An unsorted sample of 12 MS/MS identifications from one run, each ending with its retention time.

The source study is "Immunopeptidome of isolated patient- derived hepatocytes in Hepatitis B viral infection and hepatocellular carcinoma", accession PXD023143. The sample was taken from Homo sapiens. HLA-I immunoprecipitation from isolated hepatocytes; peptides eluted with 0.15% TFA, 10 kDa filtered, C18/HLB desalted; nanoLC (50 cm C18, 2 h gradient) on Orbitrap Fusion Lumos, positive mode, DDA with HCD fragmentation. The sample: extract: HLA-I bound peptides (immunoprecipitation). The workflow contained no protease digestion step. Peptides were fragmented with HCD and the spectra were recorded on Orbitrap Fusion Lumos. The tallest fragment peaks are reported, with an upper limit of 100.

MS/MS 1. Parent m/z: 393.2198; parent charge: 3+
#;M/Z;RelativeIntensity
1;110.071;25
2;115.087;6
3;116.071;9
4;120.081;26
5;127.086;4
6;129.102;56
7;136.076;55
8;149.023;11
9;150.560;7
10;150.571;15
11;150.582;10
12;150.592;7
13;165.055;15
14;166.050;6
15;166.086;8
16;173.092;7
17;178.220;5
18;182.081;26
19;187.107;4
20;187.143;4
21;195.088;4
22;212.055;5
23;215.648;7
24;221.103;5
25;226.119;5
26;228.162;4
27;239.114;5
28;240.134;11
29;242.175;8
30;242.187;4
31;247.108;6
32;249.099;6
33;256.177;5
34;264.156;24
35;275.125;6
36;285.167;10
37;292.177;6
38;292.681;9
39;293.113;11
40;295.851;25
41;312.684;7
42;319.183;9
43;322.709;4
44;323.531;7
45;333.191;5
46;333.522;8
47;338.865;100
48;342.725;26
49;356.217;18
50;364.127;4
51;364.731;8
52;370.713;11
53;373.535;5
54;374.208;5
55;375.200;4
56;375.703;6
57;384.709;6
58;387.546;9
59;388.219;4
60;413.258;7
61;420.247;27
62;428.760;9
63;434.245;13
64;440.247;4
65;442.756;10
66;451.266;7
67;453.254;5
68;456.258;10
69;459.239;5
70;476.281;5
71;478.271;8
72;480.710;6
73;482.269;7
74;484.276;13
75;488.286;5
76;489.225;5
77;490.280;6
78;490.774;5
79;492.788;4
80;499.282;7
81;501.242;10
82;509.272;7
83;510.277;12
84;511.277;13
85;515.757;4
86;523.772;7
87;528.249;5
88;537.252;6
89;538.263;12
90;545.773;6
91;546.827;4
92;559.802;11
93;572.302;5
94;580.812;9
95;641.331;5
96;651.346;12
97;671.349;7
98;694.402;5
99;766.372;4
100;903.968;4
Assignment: RVRDLAREY [99%]
Labelled peaks:
| m/z | ion |
|---|---|
| 136.076 | Y immonium |
| 182.081 | y1 |
| 120.081 | b2-NH3(2+) |
| 264.156 | b4(2+) |
| 356.217 | b6(2+) |
| 511.277 | y8(2+) |
| 538.263 | y4 |
| 651.346 | y5 |
| 510.277 | b4-NH3 |
| 293.113 | y2-H2O |
| 456.258 | int. RDLA |
| 387.546 | parent-NH3(3+) |
| 490.280 | b8-NH3(2+) |
| 694.402 | b6-NH3 |
| 256.177 | b2 |
| 766.372 | y6 |
Recorded at 31.3 min

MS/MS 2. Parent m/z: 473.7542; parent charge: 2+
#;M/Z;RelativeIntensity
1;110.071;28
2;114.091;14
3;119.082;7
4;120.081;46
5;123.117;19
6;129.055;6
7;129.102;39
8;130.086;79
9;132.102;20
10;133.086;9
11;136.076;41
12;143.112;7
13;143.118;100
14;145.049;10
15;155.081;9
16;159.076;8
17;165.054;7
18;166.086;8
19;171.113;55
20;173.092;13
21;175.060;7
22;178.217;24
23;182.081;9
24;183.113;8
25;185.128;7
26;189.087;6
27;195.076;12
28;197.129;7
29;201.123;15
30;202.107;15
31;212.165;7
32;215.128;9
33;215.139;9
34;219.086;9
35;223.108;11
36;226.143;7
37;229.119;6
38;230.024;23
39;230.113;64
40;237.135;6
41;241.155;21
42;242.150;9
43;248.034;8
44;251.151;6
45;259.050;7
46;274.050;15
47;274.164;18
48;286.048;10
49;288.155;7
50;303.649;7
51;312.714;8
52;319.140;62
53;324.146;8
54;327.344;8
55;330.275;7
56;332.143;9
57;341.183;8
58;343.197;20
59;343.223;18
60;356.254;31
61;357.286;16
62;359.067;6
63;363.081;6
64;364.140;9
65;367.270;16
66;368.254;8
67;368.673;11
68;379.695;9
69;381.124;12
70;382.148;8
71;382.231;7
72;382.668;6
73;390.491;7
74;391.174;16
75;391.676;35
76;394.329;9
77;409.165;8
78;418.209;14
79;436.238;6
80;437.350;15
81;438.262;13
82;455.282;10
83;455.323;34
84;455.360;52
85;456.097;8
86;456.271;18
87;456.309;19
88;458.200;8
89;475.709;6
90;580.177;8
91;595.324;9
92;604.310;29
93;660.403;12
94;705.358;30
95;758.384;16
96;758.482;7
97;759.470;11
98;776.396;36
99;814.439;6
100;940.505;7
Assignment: GLATSVVHY [99%]
Labelled peaks:
| m/z | ion |
|---|---|
| 143.118 | a2 |
| 319.140 | y2 |
| 171.113 | b2 |
| 136.076 | Y immonium |
| 776.396 | y7 |
| 705.358 | y6 |
| 604.310 | y5 |
| 110.071 | H immonium |
| 343.197 | b4 |
| 758.384 | y7-H2O |
| 418.209 | y3 |
| 379.695 | y7-H2O(2+) |
| 182.081 | y1 |
| 242.150 | b3 |
| 288.155 | int. TSV |
| 436.238 | y8-H2O(2+) |
Recorded at 52.7 min

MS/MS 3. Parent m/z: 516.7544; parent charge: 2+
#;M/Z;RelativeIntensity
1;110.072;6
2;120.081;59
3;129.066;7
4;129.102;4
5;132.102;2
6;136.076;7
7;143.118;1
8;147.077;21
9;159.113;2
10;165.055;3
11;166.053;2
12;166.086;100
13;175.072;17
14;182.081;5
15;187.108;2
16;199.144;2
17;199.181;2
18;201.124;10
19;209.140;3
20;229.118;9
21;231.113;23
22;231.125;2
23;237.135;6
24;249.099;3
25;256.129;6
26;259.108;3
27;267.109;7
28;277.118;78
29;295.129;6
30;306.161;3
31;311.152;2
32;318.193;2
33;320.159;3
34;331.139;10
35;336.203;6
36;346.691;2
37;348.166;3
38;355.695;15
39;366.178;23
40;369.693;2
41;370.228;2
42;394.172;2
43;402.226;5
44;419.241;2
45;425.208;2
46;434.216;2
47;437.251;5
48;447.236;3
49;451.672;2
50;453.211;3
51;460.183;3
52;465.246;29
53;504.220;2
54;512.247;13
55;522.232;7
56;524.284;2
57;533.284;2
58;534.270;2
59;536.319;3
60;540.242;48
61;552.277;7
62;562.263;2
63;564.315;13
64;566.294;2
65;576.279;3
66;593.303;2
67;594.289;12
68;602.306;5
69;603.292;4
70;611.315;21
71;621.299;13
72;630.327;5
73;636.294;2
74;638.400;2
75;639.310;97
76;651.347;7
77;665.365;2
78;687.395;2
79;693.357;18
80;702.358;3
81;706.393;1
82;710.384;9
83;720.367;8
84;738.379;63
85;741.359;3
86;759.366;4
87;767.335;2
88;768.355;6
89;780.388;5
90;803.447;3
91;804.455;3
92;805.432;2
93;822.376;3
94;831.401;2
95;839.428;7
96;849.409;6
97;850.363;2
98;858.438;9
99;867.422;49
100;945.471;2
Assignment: SSVEHVVEF [99%]
Labelled peaks:
| m/z | ion |
|---|---|
| 166.086 | y1 |
| 639.310 | b6 |
| 277.118 | y2-H2O |
| 738.379 | b7 |
| 120.081 | F immonium |
| 867.422 | b8 |
| 540.242 | b5 |
| 465.246 | int. VEHV |
| 366.178 | int. VEH |
| 147.077 | a2 |
| 611.315 | a6 |
| 175.072 | b2 |
| 512.247 | a5 |
| 621.299 | b6-H2O |
| 201.124 | int. VE-CO |
| 858.438 | y7 |
| 229.118 | int. VE |
| 710.384 | a7 |
| 720.367 | b7-H2O |
| 522.232 | b5-H2O |
| 267.109 | int. EH |
| 839.428 | a8 |
| 849.409 | b8-H2O |
| 237.135 | int. HV |
| 295.129 | y2 |
| 110.072 | H immonium |
| 256.129 | b3-H2O |
| 336.203 | int. HVV |
| 630.327 | y5 |
| 759.366 | y6 |
| 348.166 | int. VEH-H2O |
| 209.140 | int. HV-CO |
| 320.159 | b6(2+) |
| 249.099 | int. EH-H2O |
| 741.359 | y6-H2O |
| 453.211 | int. SVEH |
| 945.471 | y8 |
| 434.216 | b8(2+) |
| 159.113 | int. SV-CO |
| 187.108 | int. SV |
| 199.144 | int. VV |
| 425.208 | b8-H2O(2+) |
| 311.152 | b6-H2O(2+) |
| 369.693 | b7(2+) |
Recorded at 57.3 min

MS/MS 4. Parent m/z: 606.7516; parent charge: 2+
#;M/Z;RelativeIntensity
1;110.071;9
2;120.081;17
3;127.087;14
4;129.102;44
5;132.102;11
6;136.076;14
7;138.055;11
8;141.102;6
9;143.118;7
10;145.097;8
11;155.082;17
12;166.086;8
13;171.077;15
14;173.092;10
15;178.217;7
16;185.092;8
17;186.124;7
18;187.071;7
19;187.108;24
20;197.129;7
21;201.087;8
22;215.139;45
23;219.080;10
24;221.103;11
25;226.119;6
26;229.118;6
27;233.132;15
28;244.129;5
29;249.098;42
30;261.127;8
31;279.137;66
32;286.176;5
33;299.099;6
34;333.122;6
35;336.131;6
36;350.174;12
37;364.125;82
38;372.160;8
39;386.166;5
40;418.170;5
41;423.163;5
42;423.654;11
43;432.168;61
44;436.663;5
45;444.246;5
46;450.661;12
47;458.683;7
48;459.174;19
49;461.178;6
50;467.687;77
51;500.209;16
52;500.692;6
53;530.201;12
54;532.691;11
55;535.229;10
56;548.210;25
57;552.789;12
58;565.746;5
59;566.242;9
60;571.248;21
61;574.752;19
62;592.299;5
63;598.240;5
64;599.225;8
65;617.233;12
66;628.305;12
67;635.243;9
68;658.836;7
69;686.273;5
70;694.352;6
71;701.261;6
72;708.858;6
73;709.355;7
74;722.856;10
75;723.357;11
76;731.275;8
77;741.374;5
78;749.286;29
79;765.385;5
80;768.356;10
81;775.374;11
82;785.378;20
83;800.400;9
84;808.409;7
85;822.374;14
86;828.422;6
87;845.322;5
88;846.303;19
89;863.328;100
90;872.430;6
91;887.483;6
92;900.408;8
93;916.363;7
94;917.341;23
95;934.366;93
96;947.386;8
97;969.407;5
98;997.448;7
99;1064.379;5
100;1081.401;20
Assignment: [Gln->pyro-Glu]-QHDPSSNNAM[Oxidation]L [99%]
Labelled peaks:
| m/z | ion |
|---|---|
| 863.328 | b8 |
| 934.366 | b9 |
| 364.125 | b3 |
| 467.687 | b9(2+) |
| 279.137 | y2 |
| 432.168 | b8(2+) |
| 215.139 | y2-CH4SO |
| 249.098 | b2 |
| 749.286 | b7 |
| 548.210 | b5 |
| 917.341 | b9-NH3 |
| 571.248 | int. PSSNNA |
| 785.378 | y8-CH4SO |
| 1081.401 | b10 |
| 459.174 | b9-NH3(2+) |
| 846.303 | b8-NH3 |
| 574.752 | parent-CH4SO(2+) |
| 500.209 | int. PSSNN |
| 350.174 | y3 |
| 617.233 | b6-H2O |
| 530.201 | b5-H2O |
| 132.102 | y1 |
| 423.654 | b8-NH3(2+) |
| 532.691 | b10-NH3(2+) |
| 221.103 | a2 |
| 219.080 | int. AM[Oxidation] |
| 635.243 | b6 |
| 110.071 | H immonium |
| 261.127 | y2-H2O |
| 731.275 | b7-H2O |
| 900.408 | y9-CH4SO |
| 947.386 | y9-NH3 |
| 185.092 | int. PS |
| 916.363 | b9-H2O |
| 458.683 | b9-H2O(2+) |
| 333.122 | int. NAM[Oxidation] |
| 461.178 | b4 |
| 336.131 | a3 |
| 845.322 | b8-H2O |
| 423.163 | b8-H2O(2+) |
| 1064.379 | b10-NH3 |
| 286.176 | y3-CH4SO |
| 386.166 | int. PSSN |
| 598.240 | parent-NH3(2+) |
Recorded at 39.4 min

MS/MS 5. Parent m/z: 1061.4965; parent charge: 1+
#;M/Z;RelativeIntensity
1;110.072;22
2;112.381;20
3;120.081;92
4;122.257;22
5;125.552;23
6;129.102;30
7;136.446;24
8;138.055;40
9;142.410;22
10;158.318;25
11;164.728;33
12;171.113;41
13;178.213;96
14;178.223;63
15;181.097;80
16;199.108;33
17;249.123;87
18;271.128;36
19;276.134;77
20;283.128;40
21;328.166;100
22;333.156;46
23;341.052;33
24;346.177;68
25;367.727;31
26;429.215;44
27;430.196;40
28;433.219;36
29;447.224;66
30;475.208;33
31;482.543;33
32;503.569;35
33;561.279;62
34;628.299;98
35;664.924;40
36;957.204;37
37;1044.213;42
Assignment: FQGTPTFTY [99%]
Labelled peaks:
| m/z | ion |
|---|---|
| 328.166 | int. PTF-H2O |
| 628.299 | y5 |
| 120.081 | F immonium |
| 276.134 | b2 |
| 346.177 | int. PTF |
| 447.224 | int. TPTF |
| 333.156 | b3 |
| 430.196 | y3 |
| 283.128 | y2 |
Recorded at 69.3 min

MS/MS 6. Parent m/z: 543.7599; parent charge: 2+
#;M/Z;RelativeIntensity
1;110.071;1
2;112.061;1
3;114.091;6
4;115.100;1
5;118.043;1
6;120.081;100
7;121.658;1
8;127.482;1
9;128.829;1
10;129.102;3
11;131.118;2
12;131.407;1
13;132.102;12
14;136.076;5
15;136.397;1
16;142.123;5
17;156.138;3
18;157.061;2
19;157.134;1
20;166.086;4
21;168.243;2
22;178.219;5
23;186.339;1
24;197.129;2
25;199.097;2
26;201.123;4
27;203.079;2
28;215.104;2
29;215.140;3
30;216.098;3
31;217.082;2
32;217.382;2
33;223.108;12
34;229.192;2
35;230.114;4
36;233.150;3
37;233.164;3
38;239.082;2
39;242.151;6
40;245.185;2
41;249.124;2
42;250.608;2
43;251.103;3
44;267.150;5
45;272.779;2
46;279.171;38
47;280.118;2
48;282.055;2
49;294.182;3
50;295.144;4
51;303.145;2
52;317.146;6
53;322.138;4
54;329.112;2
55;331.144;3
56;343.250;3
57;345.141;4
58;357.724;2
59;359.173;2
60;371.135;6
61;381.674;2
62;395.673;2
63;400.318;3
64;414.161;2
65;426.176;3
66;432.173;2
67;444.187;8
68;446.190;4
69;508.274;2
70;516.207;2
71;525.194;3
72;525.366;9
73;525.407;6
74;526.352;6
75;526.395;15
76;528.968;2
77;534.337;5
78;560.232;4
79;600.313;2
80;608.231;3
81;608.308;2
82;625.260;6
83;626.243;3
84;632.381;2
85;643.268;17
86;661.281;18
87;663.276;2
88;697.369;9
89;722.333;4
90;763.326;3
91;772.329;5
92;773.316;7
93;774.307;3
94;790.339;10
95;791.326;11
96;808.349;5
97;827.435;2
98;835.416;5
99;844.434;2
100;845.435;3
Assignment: TQDTNTFFL [99%]
Labelled peaks:
| m/z | ion |
|---|---|
| 120.081 | F immonium |
| 279.171 | y2 |
| 661.281 | b6 |
| 643.268 | b6-H2O |
| 132.102 | y1 |
| 791.326 | b7-NH3 |
| 790.339 | b7-H2O |
| 114.091 | y1-H2O |
| 317.146 | a3 |
| 267.150 | int. FF-CO |
| 808.349 | b7 |
| 230.114 | b2 |
| 345.141 | b3 |
| 560.232 | b5 |
| 295.144 | int. FF |
| 446.190 | b4 |
| 216.098 | int. TN |
| 432.173 | int. DTNT |
| 217.082 | int. DT |
| 249.124 | int. TF |
Recorded at 82.8 min

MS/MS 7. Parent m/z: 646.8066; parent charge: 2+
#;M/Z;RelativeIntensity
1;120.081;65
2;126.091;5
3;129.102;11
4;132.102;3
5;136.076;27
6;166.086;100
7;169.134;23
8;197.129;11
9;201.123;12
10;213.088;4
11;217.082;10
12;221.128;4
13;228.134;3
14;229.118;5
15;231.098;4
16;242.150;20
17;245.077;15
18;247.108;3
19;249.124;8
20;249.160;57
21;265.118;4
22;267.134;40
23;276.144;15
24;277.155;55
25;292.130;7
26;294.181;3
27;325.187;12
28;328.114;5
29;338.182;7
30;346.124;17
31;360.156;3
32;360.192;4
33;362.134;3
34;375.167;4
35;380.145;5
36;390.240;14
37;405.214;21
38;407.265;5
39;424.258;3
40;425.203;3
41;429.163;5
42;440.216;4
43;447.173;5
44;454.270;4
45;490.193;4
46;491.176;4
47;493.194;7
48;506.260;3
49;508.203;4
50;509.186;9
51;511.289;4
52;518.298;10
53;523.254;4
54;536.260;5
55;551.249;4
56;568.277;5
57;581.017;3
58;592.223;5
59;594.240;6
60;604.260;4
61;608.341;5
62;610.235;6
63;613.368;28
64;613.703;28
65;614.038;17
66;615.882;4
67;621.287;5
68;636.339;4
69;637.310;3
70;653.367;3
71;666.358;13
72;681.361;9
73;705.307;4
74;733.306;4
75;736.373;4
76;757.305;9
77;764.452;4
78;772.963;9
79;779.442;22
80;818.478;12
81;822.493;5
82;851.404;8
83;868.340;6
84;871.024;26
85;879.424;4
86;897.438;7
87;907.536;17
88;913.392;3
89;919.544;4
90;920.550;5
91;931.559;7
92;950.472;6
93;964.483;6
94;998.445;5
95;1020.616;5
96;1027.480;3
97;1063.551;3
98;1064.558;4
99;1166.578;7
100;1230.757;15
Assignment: LYLQYTDETF [99%]
Labelled peaks:
| m/z | ion |
|---|---|
| 166.086 | y1 |
| 120.081 | F immonium |
| 249.160 | a2 |
| 277.155 | b2 |
| 267.134 | y2 |
| 136.076 | Y immonium |
| 405.214 | int. YLQ |
| 346.124 | int. TDE |
| 390.240 | b3 |
| 518.298 | b4 |
| 757.305 | y6-H2O |
| 681.361 | b5 |
| 509.186 | int. YTDE |
| 249.124 | y2-H2O |
| 897.438 | b7 |
| 493.194 | y4-H2O |
| 594.240 | y5-H2O |
| 380.145 | int. YTD |
| 998.445 | y8-H2O |
| 447.173 | int. TDET |
| 568.277 | int. YLQY |
| 328.114 | int. TDE-H2O |
| 508.203 | int. QYTD |
| 879.424 | b7-H2O |
| 362.134 | int. YTD-H2O |
| 506.260 | int. LQYT |
| 653.367 | a5 |
Recorded at 79.1 min

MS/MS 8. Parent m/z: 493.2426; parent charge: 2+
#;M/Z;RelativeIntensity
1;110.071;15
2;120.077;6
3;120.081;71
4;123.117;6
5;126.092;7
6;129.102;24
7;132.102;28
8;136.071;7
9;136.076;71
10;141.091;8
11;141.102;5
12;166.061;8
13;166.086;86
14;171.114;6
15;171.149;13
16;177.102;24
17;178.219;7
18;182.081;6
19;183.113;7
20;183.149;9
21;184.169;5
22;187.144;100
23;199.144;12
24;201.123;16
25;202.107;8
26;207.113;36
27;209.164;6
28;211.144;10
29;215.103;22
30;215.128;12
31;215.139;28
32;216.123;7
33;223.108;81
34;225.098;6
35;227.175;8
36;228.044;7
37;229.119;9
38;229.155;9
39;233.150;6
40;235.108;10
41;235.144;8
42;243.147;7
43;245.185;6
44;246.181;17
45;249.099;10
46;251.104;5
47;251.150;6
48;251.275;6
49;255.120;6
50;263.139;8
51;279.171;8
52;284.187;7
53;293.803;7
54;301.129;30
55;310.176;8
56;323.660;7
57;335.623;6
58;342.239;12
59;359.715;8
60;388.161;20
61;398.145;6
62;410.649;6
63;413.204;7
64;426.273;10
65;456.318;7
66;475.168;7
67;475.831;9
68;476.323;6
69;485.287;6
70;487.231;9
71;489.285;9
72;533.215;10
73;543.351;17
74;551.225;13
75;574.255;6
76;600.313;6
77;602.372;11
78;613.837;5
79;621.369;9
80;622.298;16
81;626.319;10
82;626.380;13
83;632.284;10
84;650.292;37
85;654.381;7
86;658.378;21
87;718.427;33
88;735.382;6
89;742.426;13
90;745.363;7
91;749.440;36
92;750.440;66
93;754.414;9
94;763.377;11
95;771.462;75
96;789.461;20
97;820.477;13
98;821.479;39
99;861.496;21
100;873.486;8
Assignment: YHSYVIGF [99%]
Labelled peaks:
| m/z | ion |
|---|---|
| 166.086 | y1 |
| 223.108 | y2 |
| 120.081 | F immonium |
| 136.076 | Y immonium |
| 650.292 | b5 |
| 301.129 | b2 |
| 388.161 | b3 |
| 622.298 | a5 |
| 110.071 | H immonium |
| 551.225 | b4 |
| 763.377 | b6 |
| 533.215 | b4-H2O |
| 632.284 | b5-H2O |
| 487.231 | int. HSYV |
| 745.363 | b6-H2O |
| 735.382 | a6 |
Recorded at 69.6 min

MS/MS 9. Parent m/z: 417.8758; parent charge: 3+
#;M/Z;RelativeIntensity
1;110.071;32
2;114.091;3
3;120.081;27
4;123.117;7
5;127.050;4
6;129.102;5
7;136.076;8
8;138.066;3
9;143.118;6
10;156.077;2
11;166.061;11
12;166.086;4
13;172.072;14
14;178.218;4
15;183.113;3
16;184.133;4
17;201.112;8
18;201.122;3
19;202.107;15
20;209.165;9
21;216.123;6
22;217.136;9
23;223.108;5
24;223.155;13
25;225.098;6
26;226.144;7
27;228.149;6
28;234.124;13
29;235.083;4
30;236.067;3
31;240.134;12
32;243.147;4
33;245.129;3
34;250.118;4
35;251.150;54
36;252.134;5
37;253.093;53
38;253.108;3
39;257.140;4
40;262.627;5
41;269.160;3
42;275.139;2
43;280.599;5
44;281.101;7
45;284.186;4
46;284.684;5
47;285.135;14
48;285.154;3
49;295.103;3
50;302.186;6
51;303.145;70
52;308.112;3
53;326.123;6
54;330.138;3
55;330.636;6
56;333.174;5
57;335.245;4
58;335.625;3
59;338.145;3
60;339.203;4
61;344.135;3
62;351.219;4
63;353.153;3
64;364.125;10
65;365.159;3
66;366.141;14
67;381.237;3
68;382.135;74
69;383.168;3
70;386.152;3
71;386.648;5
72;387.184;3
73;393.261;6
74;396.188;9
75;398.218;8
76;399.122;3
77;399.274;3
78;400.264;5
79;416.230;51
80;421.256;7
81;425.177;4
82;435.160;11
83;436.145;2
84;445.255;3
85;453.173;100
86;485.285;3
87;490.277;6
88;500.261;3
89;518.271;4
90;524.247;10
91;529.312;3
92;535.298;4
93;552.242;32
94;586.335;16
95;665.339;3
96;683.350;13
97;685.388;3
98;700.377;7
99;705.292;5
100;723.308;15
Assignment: DHEAVNGILHF [99%]
Labelled peaks:
| m/z | ion |
|---|---|
| 453.173 | b4 |
| 382.135 | b3 |
| 303.145 | y2 |
| 251.150 | int. LH |
| 253.093 | b2 |
| 416.230 | y3 |
| 110.071 | H immonium |
| 552.242 | b5 |
| 120.081 | F immonium |
| 586.335 | y5 |
| 723.308 | b7 |
| 285.135 | y2-H2O |
| 172.072 | int. NG |
| 683.350 | y6-NH3 |
| 223.155 | int. LH-CO |
| 435.160 | b4-H2O |
| 364.125 | b3-H2O |
| 524.247 | a5 |
| 398.218 | y3-H2O |
| 421.256 | int. GILH |
| 700.377 | y6 |
| 225.098 | a2 |
| 705.292 | b7-H2O |
| 166.086 | y1 |
| 127.050 | b2(2+) |
| 425.177 | a4 |
| 235.083 | b2-H2O |
| 338.145 | int. HEA |
| 529.312 | y4 |
| 285.154 | int. AVN |
| 353.153 | b7-H2O(2+) |
| 500.261 | y9(2+) |
Recorded at 67.9 min

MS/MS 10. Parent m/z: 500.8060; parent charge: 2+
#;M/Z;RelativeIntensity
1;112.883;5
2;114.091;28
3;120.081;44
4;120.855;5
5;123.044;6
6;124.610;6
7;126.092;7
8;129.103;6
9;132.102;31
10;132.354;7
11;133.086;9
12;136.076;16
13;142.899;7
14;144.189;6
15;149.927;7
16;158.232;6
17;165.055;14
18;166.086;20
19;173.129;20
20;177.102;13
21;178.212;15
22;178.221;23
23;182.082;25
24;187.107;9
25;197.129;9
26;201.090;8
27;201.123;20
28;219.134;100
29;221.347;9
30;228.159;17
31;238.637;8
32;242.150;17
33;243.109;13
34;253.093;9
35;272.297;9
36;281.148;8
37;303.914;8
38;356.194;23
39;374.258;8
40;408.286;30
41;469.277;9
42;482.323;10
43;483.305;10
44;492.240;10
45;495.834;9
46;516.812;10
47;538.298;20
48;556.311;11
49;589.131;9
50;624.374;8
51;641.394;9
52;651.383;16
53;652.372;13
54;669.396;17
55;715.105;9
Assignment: IQNLSLISL [85%] or LQNLSLLSL [15%]
Leucine and isoleucine cannot be told apart here.
Labelled peaks for the leading candidate:
| m/z | ion |
|---|---|
| 219.134 | y2 |
| 132.102 | y1 |
| 114.091 | y1-H2O |
| 356.194 | b3 |
| 538.298 | b5-H2O |
| 201.123 | y2-H2O |
| 669.396 | b6 |
| 242.150 | b2 |
| 651.383 | b6-H2O |
| 652.372 | b6-NH3 |
| 556.311 | b5 |
| 469.277 | b4 |
Recorded at 89.2 min

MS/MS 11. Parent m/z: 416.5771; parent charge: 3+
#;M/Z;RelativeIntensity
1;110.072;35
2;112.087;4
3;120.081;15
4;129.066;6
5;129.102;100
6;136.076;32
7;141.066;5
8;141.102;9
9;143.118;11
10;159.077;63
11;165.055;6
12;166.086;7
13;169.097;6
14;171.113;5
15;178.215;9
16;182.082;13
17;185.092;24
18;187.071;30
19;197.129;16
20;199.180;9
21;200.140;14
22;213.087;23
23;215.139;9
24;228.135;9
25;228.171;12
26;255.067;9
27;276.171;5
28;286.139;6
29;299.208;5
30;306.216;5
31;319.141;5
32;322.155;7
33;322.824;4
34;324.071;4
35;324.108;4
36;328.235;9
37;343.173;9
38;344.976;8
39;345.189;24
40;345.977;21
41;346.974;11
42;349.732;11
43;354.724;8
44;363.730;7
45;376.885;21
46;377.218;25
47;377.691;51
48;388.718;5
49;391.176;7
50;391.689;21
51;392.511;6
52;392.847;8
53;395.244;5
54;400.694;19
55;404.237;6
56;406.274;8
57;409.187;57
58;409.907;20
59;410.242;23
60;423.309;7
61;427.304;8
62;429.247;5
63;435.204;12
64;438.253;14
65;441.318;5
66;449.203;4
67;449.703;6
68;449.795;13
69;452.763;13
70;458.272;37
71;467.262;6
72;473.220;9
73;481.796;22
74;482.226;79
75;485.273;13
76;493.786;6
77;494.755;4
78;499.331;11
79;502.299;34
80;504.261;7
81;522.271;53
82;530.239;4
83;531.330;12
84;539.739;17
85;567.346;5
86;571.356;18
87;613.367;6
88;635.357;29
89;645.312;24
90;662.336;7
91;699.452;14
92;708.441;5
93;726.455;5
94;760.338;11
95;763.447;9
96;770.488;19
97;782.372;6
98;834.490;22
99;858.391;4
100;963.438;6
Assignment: DAVKAKLISRM[Oxidation] [99%]
Labelled peaks:
| m/z | ion |
|---|---|
| 159.077 | a2 |
| 409.187 | y3 |
| 522.271 | y4 |
| 458.272 | y4-CH4SO |
| 187.071 | b2 |
| 635.357 | y5 |
| 345.189 | y3-CH4SO |
| 481.796 | y8(2+) |
| 834.490 | y7 |
| 770.488 | y7-CH4SO |
| 571.356 | y5-CH4SO |
| 699.452 | y6-CH4SO |
| 449.795 | y8-CH4SO(2+) |
| 485.273 | b5 |
| 531.330 | y9(2+) |
| 499.331 | y9-CH4SO(2+) |
| 328.235 | int. KAK |
| 763.447 | y6 |
| 354.724 | b7-H2O(2+) |
| 427.304 | int. VKAK |
| 363.730 | b7(2+) |
| 504.261 | y4-H2O |
| 322.155 | y2 |
| 391.176 | y3-H2O |
| 467.262 | b5-H2O |
| 286.139 | b3 |
| 613.367 | b6 |
| 708.441 | b7-H2O |
| 441.318 | int. KAKL |
| 299.208 | int. AVK |
| 726.455 | b7 |
| 395.244 | parent-CH4SO(3+) |
| 112.087 | R-NH3 immonium |
Recorded at 31.7 min

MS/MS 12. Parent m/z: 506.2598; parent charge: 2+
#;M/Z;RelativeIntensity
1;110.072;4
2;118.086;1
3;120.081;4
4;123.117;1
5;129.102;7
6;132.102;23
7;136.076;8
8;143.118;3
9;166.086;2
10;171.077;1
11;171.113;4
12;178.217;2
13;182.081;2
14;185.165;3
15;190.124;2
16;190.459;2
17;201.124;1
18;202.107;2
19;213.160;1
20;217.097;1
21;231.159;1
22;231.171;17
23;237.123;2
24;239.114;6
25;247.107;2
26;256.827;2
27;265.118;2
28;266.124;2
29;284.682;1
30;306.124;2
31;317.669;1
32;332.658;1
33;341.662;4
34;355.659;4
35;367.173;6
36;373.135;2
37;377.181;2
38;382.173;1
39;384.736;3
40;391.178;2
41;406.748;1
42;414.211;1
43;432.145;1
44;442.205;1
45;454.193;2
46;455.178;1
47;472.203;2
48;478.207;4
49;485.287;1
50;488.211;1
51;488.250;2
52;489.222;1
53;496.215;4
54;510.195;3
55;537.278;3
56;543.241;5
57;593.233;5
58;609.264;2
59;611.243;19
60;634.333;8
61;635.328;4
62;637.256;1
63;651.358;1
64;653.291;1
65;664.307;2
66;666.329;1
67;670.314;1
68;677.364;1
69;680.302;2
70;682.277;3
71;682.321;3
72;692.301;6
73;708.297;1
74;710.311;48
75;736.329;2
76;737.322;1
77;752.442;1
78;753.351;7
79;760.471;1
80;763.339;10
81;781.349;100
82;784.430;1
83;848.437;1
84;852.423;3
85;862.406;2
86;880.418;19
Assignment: THQEDVAVI [99%]
Labelled peaks:
| m/z | ion |
|---|---|
| 781.349 | b7 |
| 710.311 | b6 |
| 132.102 | y1 |
| 611.243 | b5 |
| 880.418 | b8 |
| 231.171 | y2 |
| 763.339 | b7-H2O |
| 753.351 | a7 |
| 239.114 | b2 |
| 367.173 | b3 |
| 692.301 | b6-H2O |
| 593.233 | b5-H2O |
| 478.207 | b4-H2O |
| 496.215 | b4 |
| 110.072 | H immonium |
| 171.113 | int. VA |
| 355.659 | b6(2+) |
| 143.118 | int. VA-CO |
| 682.321 | a6 |
| 852.423 | a8 |
| 510.195 | int. HQED |
| 391.178 | b7(2+) |
| 306.124 | b5(2+) |
| 862.406 | b8-H2O |
| 472.203 | int. QEDV |
| 373.135 | int. QED |
| 266.124 | int. HQ |
| 213.160 | y2-H2O |
| 382.173 | b7-H2O(2+) |
Recorded at 47.1 min